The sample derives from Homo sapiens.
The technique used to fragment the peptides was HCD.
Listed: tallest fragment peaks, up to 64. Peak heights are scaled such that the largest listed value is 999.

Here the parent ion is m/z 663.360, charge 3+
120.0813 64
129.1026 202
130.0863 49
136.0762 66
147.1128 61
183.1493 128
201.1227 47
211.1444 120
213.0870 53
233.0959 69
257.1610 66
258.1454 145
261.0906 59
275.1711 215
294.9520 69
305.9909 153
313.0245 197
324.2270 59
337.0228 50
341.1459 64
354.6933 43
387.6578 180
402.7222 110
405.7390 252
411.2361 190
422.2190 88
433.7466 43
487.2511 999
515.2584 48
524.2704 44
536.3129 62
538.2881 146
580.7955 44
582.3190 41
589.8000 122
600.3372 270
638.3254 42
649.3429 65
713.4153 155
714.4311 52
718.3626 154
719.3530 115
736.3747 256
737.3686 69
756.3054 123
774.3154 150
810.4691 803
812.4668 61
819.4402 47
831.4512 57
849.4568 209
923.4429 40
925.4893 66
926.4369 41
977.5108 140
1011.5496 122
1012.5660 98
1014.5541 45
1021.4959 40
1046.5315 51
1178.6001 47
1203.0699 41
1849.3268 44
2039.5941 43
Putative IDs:
1. INGHLNSLQSNPLLPDQK (0.99)
Modifications: none; Molecular formula: C86H142N26O28; Calculated monoisotopic mass: 1987.0487 Da; Intensity explained: 68%; Protein match: LIM domain transcription factor LMO4 (LMO4, P61968); Position in protein: 146-163; Species: Homo sapiens
Peak assignments: y4 at 487.2511 | y7 at 810.4691 | y5 at 600.3372 | b7 at 736.3747 | y7(2+) at 405.7390 | y2 at 275.1711 | b8 at 849.4568 | y1-H2O at 129.1026 | y6 at 713.4153 | b7-H2O at 718.3626 | y2-NH3 at 258.1454 | b9 at 977.5108 | PL-CO internal at 183.1493 | b11(2+) at 589.8000 | y9 at 1011.5496 | PL internal at 211.1444 | b7-NH3 at 719.3530 | b4 at 422.2190 | a3 at 257.1610 | b6 at 649.3429 | PDQ internal at 341.1459 | y1 at 147.1128 | PLL internal at 324.2270 | b8-H2O at 831.4512 | PD internal at 213.0870 | b10-H2O at 1046.5315 | y1-NH3 at 130.0863 | SL internal at 201.1227 | b11 at 1178.6001 | b10-NH3(2+) at 524.2704 | b11-H2O(2+) at 580.7955 | b12(2+) at 638.3254 | y5-H2O at 582.3190